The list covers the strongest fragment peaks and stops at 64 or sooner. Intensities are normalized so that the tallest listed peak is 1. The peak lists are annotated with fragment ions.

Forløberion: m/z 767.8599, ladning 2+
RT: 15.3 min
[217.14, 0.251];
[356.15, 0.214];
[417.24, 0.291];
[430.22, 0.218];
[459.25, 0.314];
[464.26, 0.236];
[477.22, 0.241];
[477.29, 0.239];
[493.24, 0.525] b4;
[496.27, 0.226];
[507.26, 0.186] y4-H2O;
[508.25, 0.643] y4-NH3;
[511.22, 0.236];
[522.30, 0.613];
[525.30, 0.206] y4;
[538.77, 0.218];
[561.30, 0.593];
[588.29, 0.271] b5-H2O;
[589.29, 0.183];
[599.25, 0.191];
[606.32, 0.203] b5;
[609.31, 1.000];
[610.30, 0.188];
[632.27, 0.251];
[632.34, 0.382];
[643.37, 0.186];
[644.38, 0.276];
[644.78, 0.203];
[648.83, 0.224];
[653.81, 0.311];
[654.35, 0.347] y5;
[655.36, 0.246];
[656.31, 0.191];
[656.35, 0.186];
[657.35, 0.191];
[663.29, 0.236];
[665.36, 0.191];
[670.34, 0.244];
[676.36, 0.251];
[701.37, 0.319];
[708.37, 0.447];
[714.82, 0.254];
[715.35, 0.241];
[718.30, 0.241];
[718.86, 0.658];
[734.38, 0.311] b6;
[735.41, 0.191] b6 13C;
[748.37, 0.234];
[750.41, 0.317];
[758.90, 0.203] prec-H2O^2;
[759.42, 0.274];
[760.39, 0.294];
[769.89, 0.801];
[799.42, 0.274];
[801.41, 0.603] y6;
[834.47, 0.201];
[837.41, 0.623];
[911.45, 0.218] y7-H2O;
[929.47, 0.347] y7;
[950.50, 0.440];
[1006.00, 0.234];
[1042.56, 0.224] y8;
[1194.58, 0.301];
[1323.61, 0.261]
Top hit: SQNYLQFENTYK
Posterior probability: 0.90
Other possibilities: none found
Elemental formula: C69H99N17O23
Theoretical neutral mass: 1533.7100 Da
Backbone bonds with an ion: 5 of 11
Protein match: Beige protein homolog 1 (BPH1, P25356)
Position in protein: 217-228
Protein's organism: Saccharomyces cerevisiae
Residues the ladder does not order: S1-Y4, N9-K12

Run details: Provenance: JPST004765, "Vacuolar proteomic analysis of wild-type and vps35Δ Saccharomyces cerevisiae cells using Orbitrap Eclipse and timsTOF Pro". The biological source of the sample is Saccharomyces cerevisiae. Proteins were cut into peptides with trypsin. Low-resolution MS/MS; allow 0.5 m/z on fragment masses.